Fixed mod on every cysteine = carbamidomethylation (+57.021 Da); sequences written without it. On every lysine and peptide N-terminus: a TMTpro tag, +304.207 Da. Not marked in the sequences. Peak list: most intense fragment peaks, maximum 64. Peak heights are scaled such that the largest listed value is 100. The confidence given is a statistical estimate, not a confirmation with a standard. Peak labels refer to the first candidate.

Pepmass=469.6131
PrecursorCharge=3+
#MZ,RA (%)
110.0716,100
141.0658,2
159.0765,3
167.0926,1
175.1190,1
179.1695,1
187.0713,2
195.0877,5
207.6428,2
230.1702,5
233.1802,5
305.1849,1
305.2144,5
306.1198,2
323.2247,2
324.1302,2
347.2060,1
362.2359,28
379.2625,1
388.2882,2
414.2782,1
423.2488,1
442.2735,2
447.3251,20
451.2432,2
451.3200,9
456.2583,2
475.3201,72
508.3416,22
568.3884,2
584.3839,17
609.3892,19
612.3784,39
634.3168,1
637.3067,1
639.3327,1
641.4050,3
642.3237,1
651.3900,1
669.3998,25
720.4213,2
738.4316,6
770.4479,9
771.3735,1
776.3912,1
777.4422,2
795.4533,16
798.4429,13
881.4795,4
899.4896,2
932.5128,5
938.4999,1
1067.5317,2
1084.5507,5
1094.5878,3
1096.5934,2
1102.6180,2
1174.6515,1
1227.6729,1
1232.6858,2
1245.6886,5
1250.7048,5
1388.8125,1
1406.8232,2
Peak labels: 110.0716 H immonium | 141.0658 int. TG-H2O | 159.0765 int. TG | 167.0926 int. HG-CO | 187.0713 int. GE | 195.0877 int. HG | 305.2144 intact tag | 306.1198 int. HGE-H2O | 324.1302 int. HGE | 362.2359 b1+ | 447.3251 a2+ | 451.3200 y1+ | 475.3201 b2+ | 508.3416 y2+ | 584.3839 a3+ | 609.3892 y3+ | 612.3784 b3+ | 641.4050 a4+ | 651.3900 b4-H2O+ | 669.3998 b4+ | 720.4213 y4-H2O+ | 738.4316 y4+ | 770.4479 a5+ | 777.4422 y5-H2O+ | 795.4533 y5+ | 798.4429 b5+ | 881.4795 b6-H2O+ | 899.4896 b6+ | 932.5128 y6+ | 938.4999 b7-H2O+ | 1406.8232 parent+
Peptide call: GLHGETGK
Reliability: secure, 99%
Alternatives: none
Calculated mass: 1405.8175 Da
Matched intensity: 86%
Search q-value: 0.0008
Organism: Python bivittatus
Observed mass: 1405.817 Da

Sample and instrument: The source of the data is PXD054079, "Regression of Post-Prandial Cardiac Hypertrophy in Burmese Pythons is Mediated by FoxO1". The biological material was derived from Python bivittatus. The study asks how post-prandial cardiac hypertrophy in Burmese pythons regresses during fasting after a meal. Python ventricular tissue from several feeding timepoints (2 pythons per timepoint, 2 preparations per ventricle) was profiled by TMT-based proteomics alongside transcriptomics, and FoxO1 function was tested in cultured cardiomyocytes treated with post-fed python plasma. Conditions of this sample: material: heart ventricle tissue; mixed: pooled feeding timepoints (TMT multiplex). Proteins were proteolysed with trypsin. Measurements were performed with Q Exactive HF-X as the instrument. Where isotope peaks gave a fragment's charge, it was converted to its singly charged m/z.